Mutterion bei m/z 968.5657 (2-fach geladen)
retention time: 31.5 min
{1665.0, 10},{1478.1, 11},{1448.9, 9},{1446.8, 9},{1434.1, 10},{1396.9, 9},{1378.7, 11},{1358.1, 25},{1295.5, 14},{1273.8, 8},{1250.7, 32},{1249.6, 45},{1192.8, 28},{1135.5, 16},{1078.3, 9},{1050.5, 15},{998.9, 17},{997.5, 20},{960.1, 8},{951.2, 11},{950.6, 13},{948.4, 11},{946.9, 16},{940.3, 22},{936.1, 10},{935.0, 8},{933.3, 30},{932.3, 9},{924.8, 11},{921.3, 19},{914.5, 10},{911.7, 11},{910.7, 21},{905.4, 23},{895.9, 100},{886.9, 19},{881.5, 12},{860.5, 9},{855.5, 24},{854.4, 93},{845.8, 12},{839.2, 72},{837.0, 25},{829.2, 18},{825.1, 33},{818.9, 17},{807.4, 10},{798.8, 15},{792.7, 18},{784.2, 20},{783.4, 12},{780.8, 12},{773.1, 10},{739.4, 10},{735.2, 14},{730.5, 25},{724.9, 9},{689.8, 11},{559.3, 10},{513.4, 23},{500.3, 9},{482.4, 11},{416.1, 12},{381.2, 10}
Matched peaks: 895.9 (b17²⁺), 839.2 (b16²⁺), 1249.6 (b12), 1250.7 (b12+i), 997.5 (b10), 784.2 (b8), 482.4 (b5-H2O), 1665.0 (y15), 559.3 (y5), 500.3 (b5)
Rank 1: VTAEVVGQGRHDKVSIIK
Confidence: high
Molecular formula: C84H146N26O26 | Calculated mass: 1935.0902 Da | Explained intensity: 27% | Backbone bonds with an ion: 8 of 17 | Measured neutral mass: 1935.117 Da | Residues the ladder does not order: V1-A3, E4-V5, V6-Q8, G9-R10, H11-D12, V14-I16

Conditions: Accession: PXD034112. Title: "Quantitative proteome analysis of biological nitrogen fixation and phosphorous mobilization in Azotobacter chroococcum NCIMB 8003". The sample: organism: Azotobacter chroococcum; strain: NCIMB 8003; material: cells. Peptides were generated by digestion with trypsin. Instrument: Orbitrap Fusion; fragmentation: CID. The fragment scans are low resolution (about ±0.5 m/z).